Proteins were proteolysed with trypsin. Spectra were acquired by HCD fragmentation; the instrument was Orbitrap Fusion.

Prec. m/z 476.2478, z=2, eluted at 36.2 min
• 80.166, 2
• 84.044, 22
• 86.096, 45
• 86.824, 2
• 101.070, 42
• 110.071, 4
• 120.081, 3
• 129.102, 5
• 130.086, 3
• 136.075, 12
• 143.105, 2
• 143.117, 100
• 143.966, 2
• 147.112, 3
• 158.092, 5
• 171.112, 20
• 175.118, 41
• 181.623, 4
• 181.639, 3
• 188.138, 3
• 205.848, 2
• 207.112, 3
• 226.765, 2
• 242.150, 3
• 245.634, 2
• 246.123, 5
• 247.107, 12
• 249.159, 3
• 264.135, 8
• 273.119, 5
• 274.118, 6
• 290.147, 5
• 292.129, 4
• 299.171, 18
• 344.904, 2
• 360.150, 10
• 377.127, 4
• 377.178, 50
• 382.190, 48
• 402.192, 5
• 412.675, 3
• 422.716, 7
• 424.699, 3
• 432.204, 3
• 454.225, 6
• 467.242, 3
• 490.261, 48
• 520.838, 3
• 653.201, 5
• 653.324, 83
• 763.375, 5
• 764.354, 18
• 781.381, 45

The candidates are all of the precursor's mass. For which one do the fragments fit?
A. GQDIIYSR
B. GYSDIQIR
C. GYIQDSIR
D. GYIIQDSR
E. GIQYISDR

Answer E: GIQYISDR. Series b and y, matched ions: 1 for A, 1 for B, 3 for C, 2 for D and 9 for E.

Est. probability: 99%
Annotated peaks: 84.044: imm. Q-NH3, 86.096: imm. L/I, 101.070: imm. Q, 136.075: imm. Y, 143.117: a2, 158.092: y1-NH3, 171.112: b2, 175.118: y1, 242.150: internal IQ, 245.634: y4^2+, 264.135: internal QY-CO, 273.119: y2-NH3, 290.147: y2, 292.129: internal QY, 299.171: b3, 360.150: y3-NH3, 377.178: y3, 382.190: y6-H2O^2+, 467.242: parent-H2O^2+, 490.261: y4, 653.324: y5, 763.375: y6-H2O, 764.354: y6-NH3, 781.381: y6